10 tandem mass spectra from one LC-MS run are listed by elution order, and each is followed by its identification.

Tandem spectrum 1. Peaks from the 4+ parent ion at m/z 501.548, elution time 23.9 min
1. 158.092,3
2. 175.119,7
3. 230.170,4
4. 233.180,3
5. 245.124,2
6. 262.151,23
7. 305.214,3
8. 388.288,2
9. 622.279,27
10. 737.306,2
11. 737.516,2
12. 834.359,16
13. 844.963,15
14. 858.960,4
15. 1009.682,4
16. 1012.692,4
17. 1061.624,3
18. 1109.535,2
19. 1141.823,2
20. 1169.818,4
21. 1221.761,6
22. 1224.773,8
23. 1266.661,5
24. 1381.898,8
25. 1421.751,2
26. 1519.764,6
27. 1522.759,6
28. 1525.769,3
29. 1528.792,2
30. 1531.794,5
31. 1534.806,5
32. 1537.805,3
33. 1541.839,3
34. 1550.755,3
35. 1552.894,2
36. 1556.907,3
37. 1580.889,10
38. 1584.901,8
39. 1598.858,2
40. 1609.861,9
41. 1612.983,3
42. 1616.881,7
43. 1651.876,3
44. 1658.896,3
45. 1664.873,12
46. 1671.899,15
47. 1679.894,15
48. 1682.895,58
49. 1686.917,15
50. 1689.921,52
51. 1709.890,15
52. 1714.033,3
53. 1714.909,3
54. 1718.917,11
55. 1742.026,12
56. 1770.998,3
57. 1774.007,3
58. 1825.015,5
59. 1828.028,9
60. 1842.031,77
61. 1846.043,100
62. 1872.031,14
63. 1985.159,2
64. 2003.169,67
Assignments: 175.12: y1 +R | 262.15: y2 +S | 622.28: y6 | 737.31: y7 +D | 834.36: y8 +P | 1266.66: y9 +K(+304.21) | 737.52: b1 +(+304.21)-K(+304.21) | 1169.82: b2 +K(+304.21) | 1381.90: b4 +PD | 1612.98: b7 +SSG | 1742.03: b8 +E | 158.09: y1-NH3 | 245.12: y2-NH3 | 1141.82: a2 | 1714.03: a8 | 2003.17: parent | 305.21: tag ion
Proposed sequence: (+304.21)-K(+304.21)K(+304.21)PDSSGESR
Reliability: confident, 99%

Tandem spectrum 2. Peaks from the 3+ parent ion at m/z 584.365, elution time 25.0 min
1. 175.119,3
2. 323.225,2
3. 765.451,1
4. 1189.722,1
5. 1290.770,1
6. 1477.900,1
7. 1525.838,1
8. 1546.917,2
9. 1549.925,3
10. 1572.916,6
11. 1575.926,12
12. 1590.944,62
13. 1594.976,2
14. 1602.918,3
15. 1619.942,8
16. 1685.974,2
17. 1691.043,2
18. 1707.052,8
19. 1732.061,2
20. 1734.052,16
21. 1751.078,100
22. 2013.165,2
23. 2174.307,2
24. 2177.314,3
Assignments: 175.12: y1 +R | 1189.72: y8 | 1290.77: y9 +T | 1477.90: b8 | 1751.08: parent
Proposed sequence: (+304.21)-RTPSTK(+304.21)PTVR
Reliability: fairly confident, 90%

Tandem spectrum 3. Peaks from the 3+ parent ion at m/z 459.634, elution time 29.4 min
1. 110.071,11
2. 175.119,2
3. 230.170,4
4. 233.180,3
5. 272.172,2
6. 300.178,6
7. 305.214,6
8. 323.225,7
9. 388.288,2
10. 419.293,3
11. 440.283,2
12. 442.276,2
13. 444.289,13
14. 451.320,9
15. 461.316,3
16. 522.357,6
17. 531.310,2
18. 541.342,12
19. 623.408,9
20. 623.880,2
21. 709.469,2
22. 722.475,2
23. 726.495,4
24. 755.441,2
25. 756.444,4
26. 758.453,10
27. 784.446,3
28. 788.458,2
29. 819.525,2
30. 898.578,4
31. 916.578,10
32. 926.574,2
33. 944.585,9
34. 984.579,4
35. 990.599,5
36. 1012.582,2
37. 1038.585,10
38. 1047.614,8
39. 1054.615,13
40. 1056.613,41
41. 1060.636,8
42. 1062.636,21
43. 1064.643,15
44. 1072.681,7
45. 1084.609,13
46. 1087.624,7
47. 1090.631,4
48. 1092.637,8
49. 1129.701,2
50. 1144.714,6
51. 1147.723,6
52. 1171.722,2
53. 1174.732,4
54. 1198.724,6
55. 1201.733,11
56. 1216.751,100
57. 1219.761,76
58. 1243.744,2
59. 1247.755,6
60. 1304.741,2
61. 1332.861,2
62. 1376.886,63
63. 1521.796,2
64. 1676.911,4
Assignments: 451.32: y1 +K(+304.21) | 522.36: y2 +A | 623.41: y3 +T | 722.48: y4 +V | 819.53: y5 +P | 916.58: y6 +P | 461.32: b1 +(+304.21)-R | 926.57: b6 | 541.34: b2-NH3 | 898.58: a6 | 1376.89: parent | 305.21: tag ion
Proposed sequence: (+304.21)-RPPVTAK(+304.21)
Reliability: fairly confident, 90%

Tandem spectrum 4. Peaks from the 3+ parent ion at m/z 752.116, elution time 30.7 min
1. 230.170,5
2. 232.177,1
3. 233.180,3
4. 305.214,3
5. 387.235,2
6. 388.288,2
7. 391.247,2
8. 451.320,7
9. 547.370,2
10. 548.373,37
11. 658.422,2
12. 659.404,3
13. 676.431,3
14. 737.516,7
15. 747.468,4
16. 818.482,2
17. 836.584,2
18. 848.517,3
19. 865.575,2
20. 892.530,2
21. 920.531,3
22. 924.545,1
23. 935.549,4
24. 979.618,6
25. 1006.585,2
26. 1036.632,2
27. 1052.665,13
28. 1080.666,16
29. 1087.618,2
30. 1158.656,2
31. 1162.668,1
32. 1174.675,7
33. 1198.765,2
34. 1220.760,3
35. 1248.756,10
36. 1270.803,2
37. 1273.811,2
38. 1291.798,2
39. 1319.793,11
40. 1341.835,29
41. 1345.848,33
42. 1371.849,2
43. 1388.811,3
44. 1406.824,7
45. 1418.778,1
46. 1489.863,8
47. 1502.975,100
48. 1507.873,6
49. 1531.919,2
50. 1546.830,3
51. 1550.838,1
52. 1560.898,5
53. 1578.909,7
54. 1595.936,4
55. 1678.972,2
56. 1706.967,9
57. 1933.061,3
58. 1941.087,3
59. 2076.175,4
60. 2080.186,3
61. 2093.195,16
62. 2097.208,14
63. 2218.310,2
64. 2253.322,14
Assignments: 451.32: y1 +K(+304.21) | 548.37: y2 +P | 676.43: y3 +Q | 747.47: y4 +A | 848.52: y5 +T | 935.55: y6 +S | 1006.59: y7 +A | 1174.68: y9 +PA | 737.52: b1 +(+304.21)-K(+304.21) | 865.58: b2 +Q | 979.62: b3 +N | 1080.67: b4 +T | 1248.76: b6 +PA | 1319.79: b7 +A | 1406.82: b8 +S | 1507.87: b9 +T | 1578.91: b10 +A | 1706.97: b11 +Q | 658.42: y3-H2O | 659.40: y3-NH3 | 1388.81: b8-H2O | 1489.86: b9-H2O | 1560.90: b10-H2O | 1052.67: a4 | 1220.76: a6 | 1291.80: a7 | 1678.97: a11 | 305.21: tag ion
Proposed sequence: (+304.21)-K(+304.21)QNTPAASTAQPK(+304.21)
Reliability: confident, 99%

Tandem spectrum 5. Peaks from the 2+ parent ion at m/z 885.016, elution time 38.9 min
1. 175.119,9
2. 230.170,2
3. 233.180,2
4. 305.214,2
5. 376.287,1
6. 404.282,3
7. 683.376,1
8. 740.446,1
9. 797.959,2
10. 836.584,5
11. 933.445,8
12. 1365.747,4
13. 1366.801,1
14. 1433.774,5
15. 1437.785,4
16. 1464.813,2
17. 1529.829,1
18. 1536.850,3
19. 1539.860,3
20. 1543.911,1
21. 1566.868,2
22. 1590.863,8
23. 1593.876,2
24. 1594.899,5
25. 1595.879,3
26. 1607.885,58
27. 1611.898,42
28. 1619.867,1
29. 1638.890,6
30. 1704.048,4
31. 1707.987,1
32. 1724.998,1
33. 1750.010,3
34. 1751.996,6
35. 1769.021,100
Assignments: 175.12: y1 +R | 933.45: y8 | 1365.75: y9 +K(+304.21) | 683.38: y9²⁺ | 404.28: b1 +(+304.21)-V | 836.58: b2 +K(+304.21) | 1366.80: b7 | 740.45: b8²⁺ +I | 1594.90: b9 +D | 797.96: b9²⁺ | 376.29: a1 | 1769.02: parent | 305.21: tag ion
Proposed sequence: (+304.21)-VK(+304.21)PTNSMIDR
Reliability: fairly confident, 90%

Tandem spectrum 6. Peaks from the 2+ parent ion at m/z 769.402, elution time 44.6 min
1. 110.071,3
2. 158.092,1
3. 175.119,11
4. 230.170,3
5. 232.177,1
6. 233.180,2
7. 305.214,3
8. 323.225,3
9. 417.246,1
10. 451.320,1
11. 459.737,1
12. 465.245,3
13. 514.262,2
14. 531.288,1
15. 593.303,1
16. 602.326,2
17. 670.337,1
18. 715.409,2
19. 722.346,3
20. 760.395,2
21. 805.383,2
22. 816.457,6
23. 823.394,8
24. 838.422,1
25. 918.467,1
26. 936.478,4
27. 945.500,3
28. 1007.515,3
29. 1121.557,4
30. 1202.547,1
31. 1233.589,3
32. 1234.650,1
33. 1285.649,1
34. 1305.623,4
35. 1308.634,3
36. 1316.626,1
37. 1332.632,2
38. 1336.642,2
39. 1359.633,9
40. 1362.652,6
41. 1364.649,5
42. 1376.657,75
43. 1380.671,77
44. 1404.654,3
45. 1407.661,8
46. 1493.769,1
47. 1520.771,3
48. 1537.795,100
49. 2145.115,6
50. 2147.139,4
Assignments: 175.12: y1 +R | 417.25: y3 +LE | 531.29: y4 +N | 602.33: y5 +A | 715.41: y6 +I | 816.46: y7 +T | 945.50: y8 +E | 465.25: b1 +(+304.21)-C(+57.02) | 593.30: b2 +Q | 722.35: b3 +E | 823.39: b4 +T | 936.48: b5 +I | 1007.52: b6 +A | 1121.56: b7 +N | 1234.65: b8 +L | 158.09: y1-NH3 | 514.26: y4-NH3 | 805.38: b4-H2O | 918.47: b5-H2O | 760.40: parent-H2O²⁺ | 1537.80: parent | 305.21: tag ion
Proposed sequence: (+304.21)-C(+57.02)QETIANLER
Reliability: confident, 99%

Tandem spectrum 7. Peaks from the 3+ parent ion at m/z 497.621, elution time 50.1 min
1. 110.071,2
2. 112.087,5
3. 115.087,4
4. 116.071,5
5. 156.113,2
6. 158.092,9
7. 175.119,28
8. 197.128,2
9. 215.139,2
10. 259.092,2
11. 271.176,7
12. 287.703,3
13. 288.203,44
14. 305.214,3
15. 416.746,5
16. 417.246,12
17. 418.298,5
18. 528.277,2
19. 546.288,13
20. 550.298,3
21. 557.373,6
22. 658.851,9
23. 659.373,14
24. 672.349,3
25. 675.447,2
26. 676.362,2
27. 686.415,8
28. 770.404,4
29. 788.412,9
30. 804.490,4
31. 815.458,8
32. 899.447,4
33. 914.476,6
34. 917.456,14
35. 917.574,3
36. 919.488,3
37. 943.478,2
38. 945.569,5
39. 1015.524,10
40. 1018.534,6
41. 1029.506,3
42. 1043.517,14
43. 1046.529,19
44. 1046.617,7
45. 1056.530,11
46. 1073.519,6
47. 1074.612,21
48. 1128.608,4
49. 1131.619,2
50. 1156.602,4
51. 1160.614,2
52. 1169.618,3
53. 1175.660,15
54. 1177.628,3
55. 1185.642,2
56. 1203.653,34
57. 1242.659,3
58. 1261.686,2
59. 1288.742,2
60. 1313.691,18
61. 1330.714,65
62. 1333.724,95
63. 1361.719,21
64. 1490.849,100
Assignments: 175.12: y1 +R | 288.20: y2 +L | 417.25: y3 +E | 546.29: y4 +E | 659.37: y5 +I | 788.41: y6 +E | 917.46: y7 +E | 418.30: b1 +(+304.21)-L | 287.70: b2²⁺ +R | 416.75: b4²⁺ +EE | 945.57: b5 +I | 1074.61: b6 +E | 1203.65: b7 +E | 158.09: y1-NH3 | 271.18: y2-NH3 | 528.28: y4-H2O | 770.40: y6-H2O | 899.45: y7-H2O | 1056.53: y8-NH3 | 557.37: b2-NH3 | 686.42: b3-NH3 | 815.46: b4-NH3 | 1185.64: b7-H2O | 675.45: a3 | 917.57: a5 | 1046.62: a6 | 1175.66: a7 | 1490.85: parent | 112.09: imm. R-NH3 | 305.21: tag ion
Proposed sequence: (+304.21)-LREEIEELR
Reliability: confident, 99%

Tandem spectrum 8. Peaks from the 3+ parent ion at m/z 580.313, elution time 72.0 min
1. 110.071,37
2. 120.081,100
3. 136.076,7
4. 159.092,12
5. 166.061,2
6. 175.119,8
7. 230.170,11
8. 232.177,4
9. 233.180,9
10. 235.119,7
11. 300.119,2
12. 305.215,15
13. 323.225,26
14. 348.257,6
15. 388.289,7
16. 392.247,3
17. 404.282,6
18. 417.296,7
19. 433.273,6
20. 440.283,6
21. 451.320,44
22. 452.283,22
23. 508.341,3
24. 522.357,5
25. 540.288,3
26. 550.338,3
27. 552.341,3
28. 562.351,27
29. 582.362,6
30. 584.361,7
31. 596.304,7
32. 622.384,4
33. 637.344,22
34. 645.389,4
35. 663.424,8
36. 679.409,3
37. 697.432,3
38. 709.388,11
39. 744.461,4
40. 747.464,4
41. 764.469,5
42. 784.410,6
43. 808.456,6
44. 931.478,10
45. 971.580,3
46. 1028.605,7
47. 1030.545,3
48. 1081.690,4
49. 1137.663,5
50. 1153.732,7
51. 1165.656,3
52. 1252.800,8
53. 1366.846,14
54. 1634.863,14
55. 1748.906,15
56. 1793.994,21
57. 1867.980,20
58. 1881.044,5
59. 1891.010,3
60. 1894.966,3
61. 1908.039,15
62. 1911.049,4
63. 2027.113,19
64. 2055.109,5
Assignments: 175.12: y1 +R | 540.29: y4 +HLD | 637.34: y5 +P | 784.41: y6 +F | 931.48: y7 +F | 1030.55: y8 +V | 596.30: b3 +(+304.21)-M(+15.99)SG | 709.39: b4 +L | 808.46: b5 +V | 645.39: b4-CH4SO | 744.46: b5-CH4SO | 110.07: imm. H | 120.08: imm. F | 305.22: tag ion
Proposed sequence: (+304.21)-M(+15.99)SGLVFFPHLDR
Reliability: confident, 99%

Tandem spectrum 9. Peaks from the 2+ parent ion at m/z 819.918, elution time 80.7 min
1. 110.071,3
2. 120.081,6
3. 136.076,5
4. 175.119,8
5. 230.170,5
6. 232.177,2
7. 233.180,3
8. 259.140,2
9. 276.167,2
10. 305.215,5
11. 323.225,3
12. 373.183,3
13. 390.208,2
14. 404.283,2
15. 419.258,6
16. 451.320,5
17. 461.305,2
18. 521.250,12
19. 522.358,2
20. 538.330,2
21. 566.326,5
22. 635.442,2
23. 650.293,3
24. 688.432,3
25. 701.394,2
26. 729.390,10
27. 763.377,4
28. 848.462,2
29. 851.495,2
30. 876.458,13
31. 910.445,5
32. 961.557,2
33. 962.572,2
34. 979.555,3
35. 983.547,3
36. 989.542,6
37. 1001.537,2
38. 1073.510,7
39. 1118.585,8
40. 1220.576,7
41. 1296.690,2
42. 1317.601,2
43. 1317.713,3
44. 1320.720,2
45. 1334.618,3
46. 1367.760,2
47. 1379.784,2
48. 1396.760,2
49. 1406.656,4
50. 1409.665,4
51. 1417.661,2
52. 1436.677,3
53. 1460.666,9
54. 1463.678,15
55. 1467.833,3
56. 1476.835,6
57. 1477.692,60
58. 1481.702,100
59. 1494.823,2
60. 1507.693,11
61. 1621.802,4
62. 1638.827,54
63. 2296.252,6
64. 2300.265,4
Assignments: 175.12: y1 +R | 276.17: y2 +T | 390.21: y3 +N | 521.25: y4 +M | 650.29: y5 +E | 763.38: y6 +L | 910.45: y7 +F | 1073.51: y8 +Y | 1220.58: y9 +F | 419.26: b1 +(+304.21)-N | 566.33: b2 +F | 729.39: b3 +Y | 876.46: b4 +F | 989.54: b5 +L | 1118.59: b6 +E | 259.14: y2-NH3 | 373.18: y3-NH3 | 538.33: a2 | 701.39: a3 | 848.46: a4 | 1638.83: parent | 120.08: imm. F | 136.08: imm. Y | 305.22: tag ion
Proposed sequence: (+304.21)-NFYFLEMNTR
Reliability: confident, 99%

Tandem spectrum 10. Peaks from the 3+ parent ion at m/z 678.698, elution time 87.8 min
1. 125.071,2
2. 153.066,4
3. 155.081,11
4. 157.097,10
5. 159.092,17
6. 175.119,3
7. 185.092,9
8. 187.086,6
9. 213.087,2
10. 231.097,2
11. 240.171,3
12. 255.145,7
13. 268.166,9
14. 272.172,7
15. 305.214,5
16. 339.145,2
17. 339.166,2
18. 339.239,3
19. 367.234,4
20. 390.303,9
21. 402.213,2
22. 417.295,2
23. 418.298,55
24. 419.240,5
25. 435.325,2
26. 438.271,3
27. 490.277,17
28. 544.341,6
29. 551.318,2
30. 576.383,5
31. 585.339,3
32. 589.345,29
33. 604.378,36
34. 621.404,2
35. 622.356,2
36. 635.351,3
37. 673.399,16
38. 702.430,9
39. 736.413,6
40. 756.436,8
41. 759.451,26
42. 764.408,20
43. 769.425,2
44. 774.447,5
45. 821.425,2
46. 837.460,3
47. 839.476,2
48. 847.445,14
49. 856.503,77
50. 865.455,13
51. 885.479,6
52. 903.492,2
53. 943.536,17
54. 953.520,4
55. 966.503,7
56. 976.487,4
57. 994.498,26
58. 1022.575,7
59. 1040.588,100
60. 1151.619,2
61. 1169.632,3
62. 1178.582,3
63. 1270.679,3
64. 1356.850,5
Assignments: 175.12: y1 +R | 272.17: y2 +P | 419.24: y3 +F | 490.28: y4 +A | 589.35: y5 +V | 702.43: y6 +I | 759.45: y7 +G | 856.50: y8 +P | 943.54: y9 +S | 1040.59: y10 +P | 1169.63: y11 +E | 1270.68: y12 +T | 418.30: b1 +(+304.21)-I | 604.38: b2 +W | 764.41: b3 +C(+57.02) | 865.46: b4 +T | 994.50: b5 +E | 1178.58: b7 +PS | 255.15: y2-NH3 | 402.21: y3-NH3 | 839.48: y8-NH3 | 1022.58: y10-H2O | 1151.62: y11-H2O | 847.45: b4-H2O | 976.49: b5-H2O | 390.30: a1 | 576.38: a2 | 736.41: a3 | 837.46: a4 | 966.50: a5 | 155.08: internal PG | 157.10: internal PS-CO | 185.09: internal PS | 213.09: internal TE-H2O | 231.10: internal TE | 268.17: internal PGI | 339.17: internal PSPG | 367.23: internal PGIV | 438.27: internal PGIVA | 551.32: internal PSPGIV | 585.34: internal PGIVAF | 159.09: imm. W | 305.21: tag ion
Proposed sequence: (+304.21)-IWC(+57.02)TEPSPGIVAFPR
Reliability: confident, 99%

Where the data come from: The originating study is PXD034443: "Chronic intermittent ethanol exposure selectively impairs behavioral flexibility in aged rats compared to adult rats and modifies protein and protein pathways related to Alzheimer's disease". The sample comes from Rattus norvegicus. Sample details: material: hippocampus; time: aged (70 weeks old at start); tmt mix: ethanol gavage and water gavage rats; fraction: 13. The proteins underwent trypsin digestion. What were the spectra measured on? Q Exactive HF.